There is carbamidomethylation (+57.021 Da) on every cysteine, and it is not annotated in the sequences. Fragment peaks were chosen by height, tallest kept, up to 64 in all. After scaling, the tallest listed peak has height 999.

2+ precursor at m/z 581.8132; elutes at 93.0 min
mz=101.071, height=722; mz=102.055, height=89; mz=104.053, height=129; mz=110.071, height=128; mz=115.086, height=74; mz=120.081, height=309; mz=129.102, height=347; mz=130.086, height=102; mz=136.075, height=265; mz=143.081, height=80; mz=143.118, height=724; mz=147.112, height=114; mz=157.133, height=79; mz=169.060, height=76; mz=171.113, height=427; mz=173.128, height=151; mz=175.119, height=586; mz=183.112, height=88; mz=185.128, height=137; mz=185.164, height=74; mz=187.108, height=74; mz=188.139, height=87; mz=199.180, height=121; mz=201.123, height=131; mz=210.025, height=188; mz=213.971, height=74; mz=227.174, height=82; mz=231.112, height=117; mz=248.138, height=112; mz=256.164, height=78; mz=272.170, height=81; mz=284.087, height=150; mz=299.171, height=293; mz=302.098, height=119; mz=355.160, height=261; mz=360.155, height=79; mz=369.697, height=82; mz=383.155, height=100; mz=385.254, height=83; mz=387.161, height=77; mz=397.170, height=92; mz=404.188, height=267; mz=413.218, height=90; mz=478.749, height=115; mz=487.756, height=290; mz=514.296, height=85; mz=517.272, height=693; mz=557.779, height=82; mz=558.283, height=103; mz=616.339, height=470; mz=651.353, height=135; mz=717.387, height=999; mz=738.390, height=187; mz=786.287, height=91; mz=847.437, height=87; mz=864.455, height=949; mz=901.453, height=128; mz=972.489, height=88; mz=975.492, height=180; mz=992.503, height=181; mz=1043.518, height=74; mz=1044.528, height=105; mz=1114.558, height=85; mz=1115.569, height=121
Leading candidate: GLQFTVLNDR 0.99
Formula: C51H83N15O16 | Calculated monoisotopic mass: 1161.6142 Da | Error: -2.0 ppm | Bond coverage: 7 of 9 | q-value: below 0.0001 | Source protein: alpha-mannosidase (DPMN_035724, A0A9D4M9P2) | Residues: 1091-1100 | Order not shown by the fragments: G1-L2, N8-D9
Ions assigned:
717.387	y6
864.455	y7
143.118	a2
101.071	Q immonium
517.272	y4
175.119	y1
616.339	y5
171.113	b2
120.081	F immonium
299.171	b3
487.756	y8-H2O++
404.188	y3
975.492	y8-NH3
173.128	int TV-CO
201.123	int TV
183.112	int TV-H2O
847.437	y7-NH3
387.161	y3-NH3

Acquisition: Sampled organism(s): Dreissena rostriformis bugensis. Sample conditions: material: digestive gland. Proteolysis was carried out with trypsin. Spectra were acquired on Q Exactive HF-X.